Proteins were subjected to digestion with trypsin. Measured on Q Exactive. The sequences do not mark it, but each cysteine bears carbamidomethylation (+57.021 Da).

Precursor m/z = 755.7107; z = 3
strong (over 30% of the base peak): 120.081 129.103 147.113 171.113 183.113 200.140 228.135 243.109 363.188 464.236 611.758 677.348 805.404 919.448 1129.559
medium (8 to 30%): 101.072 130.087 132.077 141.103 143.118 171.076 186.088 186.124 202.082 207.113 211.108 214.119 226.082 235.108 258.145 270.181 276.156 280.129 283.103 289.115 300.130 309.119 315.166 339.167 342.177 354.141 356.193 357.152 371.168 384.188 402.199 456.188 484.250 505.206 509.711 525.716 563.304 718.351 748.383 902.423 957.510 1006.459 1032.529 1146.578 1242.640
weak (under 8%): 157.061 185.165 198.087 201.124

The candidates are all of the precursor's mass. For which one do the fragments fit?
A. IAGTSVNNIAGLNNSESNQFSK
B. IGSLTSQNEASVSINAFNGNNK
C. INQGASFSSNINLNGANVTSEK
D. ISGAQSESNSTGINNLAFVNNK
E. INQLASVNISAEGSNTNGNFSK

Select C (INQGASFSSNINLNGANVTSEK). How many b and y ions match? 1 for A, 3 for B, 16 for C, 3 for D and 4 for E.

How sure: 0.99
Peak labels: 147.11: y1 | 276.16: y2 | 363.19: y3 | 464.24: y4 | 563.30: y5 | 677.35: y6 | 748.38: y7 | 805.40: y8 | 919.45: y9 | 1032.53: y10 | 1146.58: y11 | 228.14: b2 | 356.19: b3 | 484.25: b5 | 718.35: b7 | 1006.46: b10 | 129.10: y1-H2O | 130.09: y1-NH3 | 258.15: y2-H2O | 902.42: y9-NH3 | 1129.56: y11-NH3 | 1242.64: y12-NH3 | 211.11: b2-NH3 | 339.17: b3-NH3 | 200.14: a2 | 183.11: VT-H2O internal | 186.09: QG internal | 186.12: NV-CO internal | 201.12: VT internal | 202.08: SN internal | 207.11: SF-CO internal | 214.12: NV internal | 235.11: SF internal | 243.11: NQ internal | 289.12: SSN internal | 300.13: NQG internal | 315.17: SNI internal | 342.18: NIN internal | 357.15: NGAN internal | 371.17: NQGA internal | 402.20: SSNI internal | 101.07: Imm-Q | 120.08: Imm-F